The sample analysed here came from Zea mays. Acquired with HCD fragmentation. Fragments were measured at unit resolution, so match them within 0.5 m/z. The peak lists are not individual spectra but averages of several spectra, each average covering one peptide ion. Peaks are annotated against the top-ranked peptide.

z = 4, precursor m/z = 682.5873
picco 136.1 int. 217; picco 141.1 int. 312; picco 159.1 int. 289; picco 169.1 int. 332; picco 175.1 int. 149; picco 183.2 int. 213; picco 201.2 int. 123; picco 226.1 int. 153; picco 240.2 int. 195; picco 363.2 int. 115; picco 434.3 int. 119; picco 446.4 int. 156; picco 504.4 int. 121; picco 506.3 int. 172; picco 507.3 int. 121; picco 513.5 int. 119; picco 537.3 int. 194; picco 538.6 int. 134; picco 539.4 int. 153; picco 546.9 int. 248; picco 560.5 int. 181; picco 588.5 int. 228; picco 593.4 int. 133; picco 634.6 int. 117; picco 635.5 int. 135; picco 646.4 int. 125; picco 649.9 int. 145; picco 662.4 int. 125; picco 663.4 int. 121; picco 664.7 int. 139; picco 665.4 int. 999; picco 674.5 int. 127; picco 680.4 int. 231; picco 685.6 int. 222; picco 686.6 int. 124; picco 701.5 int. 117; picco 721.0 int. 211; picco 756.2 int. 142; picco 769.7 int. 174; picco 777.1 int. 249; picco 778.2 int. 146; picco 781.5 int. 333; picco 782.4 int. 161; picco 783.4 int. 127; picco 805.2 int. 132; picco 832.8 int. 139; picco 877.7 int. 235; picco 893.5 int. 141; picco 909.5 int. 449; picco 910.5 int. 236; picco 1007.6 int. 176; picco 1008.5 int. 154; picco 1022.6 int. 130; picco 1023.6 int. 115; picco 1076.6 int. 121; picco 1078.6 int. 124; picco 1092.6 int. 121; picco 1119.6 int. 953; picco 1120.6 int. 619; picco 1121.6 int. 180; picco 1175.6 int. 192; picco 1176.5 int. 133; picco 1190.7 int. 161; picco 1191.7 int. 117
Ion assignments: {"y1 +R": 175.1, "y4 +PSF": 506.3, "y5 +S": 593.4, "y6 +S": 680.4, "y7 +T": 781.5, "y8 +Q": 909.5, "y9 +I": 1022.6, "y10 +P": 1119.6, "y10++": 560.5, "y11 +A": 1190.7, "y12++ +H": 664.7, "y14++ +PQ": 777.1, "b2 +PA": 169.1, "b3 +A": 240.2, "b10": 1076.6, "b11 +V": 1175.6, "b11++": 588.5, "b14++ +PQH": 769.7, "b15++ +A": 805.2, "y6-H2O": 662.4, "a2": 141.1, "immonium Y": 136.1, "y7 isotope": 782.4, "y8 isotope": 910.5, "y10 isotope": 1120.6, "b11 isotope": 1176.5, "y11 isotope": 1191.7}
Call: PAAYSSYHAQVPQHAPIQTSSPSFR - 99%
Mods: none
Elemental formula: C122H179N35O37
Explained intensity: 50%
Backbone bonds with an ion: 14 of 24